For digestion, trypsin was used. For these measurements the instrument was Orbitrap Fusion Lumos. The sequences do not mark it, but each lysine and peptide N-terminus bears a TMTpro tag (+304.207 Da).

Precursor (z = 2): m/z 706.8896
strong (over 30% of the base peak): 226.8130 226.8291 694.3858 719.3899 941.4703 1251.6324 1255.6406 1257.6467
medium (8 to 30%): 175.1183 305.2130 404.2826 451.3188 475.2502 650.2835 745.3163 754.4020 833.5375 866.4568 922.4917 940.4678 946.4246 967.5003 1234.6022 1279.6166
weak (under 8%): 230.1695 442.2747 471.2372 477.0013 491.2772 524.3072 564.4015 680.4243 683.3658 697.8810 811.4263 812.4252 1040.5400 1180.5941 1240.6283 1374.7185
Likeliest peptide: GELDFTASLR
Certainty: 99%
Close rivals: none in contention
Mods: only the fixed ones
Elemental formula: C56[13C]7H102N14[15N]2O20
Calculated mass: 1411.7632 Da
Precursor error: +1.0 ppm
Bond coverage: 5 of 9
Residues the ladder does not order: G1-E2, L3-D4, A7-L9
Ion assignments:
- 175.1183: y(1)
- 694.3858: y(6)
- 922.4917: y(8)
- 491.2772: b(2)
- 719.3899: b(4)
- 866.4568: b(5)
- 967.5003: b(6)
- 697.8810: precursor-H2O²⁺
- 305.2130: intact tag